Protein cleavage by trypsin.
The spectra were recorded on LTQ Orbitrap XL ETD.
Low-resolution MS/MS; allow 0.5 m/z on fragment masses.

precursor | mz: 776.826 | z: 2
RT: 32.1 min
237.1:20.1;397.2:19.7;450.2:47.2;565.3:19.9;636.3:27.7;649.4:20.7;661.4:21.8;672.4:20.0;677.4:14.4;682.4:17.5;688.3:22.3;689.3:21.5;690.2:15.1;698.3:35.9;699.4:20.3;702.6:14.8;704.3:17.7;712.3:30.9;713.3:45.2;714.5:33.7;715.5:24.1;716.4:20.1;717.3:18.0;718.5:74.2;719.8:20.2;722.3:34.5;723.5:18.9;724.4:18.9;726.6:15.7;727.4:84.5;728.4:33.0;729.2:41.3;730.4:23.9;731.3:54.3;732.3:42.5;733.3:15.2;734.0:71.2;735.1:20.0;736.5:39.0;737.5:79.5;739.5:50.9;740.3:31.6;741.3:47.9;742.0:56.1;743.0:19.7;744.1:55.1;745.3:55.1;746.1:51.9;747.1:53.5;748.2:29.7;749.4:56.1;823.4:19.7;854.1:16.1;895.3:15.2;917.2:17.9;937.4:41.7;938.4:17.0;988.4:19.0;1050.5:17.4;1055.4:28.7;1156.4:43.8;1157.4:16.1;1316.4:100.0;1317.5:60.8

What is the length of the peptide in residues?
The peptide is 12 residues long.

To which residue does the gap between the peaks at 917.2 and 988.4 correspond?
A gap of 71.2 fits alanine (A), residue mass 71.0.

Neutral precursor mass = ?
1551.637 Da, obtained as 2 × (m/z − 1.00728).

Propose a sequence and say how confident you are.
VHC[Carbamidomethyl]TC[Carbamidomethyl]QMADFQR [99%]

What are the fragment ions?
450.2,y3 +FQR
565.3,y4 +D
636.3,y5 +A
895.3,y7 +QM
1055.4,y8 +C[Carbamidomethyl]
1156.4,y9 +T
1316.4,y10 +C[Carbamidomethyl]
727.4,y11++ +H
237.1,b2 +VH
397.2,b3 +C[Carbamidomethyl]
917.2,b7
988.4,b8 +A
1157.4,y9 iso1
1317.5,y10 iso1

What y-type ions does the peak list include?
y3, y4, y5, y7, y8, y9, y10 and y11.

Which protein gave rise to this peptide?
Uncharacterized protein (TCDM_09798, V5BDQ3), residues 716 to 727.